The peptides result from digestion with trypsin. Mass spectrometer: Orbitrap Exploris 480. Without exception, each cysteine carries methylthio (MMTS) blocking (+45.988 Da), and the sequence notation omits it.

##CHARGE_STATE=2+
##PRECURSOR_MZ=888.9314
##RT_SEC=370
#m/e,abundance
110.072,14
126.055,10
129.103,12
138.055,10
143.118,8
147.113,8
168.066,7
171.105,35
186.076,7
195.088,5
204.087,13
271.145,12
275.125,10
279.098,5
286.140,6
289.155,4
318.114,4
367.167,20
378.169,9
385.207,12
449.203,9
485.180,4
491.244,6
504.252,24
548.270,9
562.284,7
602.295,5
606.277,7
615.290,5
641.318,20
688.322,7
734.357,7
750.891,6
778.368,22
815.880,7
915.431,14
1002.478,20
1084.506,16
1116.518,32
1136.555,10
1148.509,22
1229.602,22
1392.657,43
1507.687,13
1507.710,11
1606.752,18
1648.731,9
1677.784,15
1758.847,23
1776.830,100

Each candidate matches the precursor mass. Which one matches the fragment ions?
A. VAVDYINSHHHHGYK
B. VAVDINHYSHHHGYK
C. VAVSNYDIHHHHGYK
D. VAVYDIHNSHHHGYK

A

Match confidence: 99%
Interpreted peaks: 147.113 (y(1)); 504.252 (y(4)); 641.318 (y(5)); 778.368 (y(6)); 915.431 (y(7)); 1002.478 (y(8)); 1116.518 (y(9)); 1229.602 (y(10)); 615.290 (y(10)²⁺); 1392.657 (y(11)); 1507.687 (y(12)); 1606.752 (y(13)); 1677.784 (y(14)); 385.207 (b(4)); 548.270 (b(5)); 1136.555 (b(10)); 734.357 (b(13)²⁺); 815.880 (b(14)²⁺); 129.103 (y(1)-H2O); 688.322 (y(11)-NH3²⁺); 491.244 (b(9)-H2O²⁺); 143.118 (a(2)); 195.088 (int. HG); 275.125 (int. HH); 279.098 (int. DY); 286.140 (int. AVD); 378.169 (int. VDY); 449.203 (int. AVDY); 110.072 (imm. H)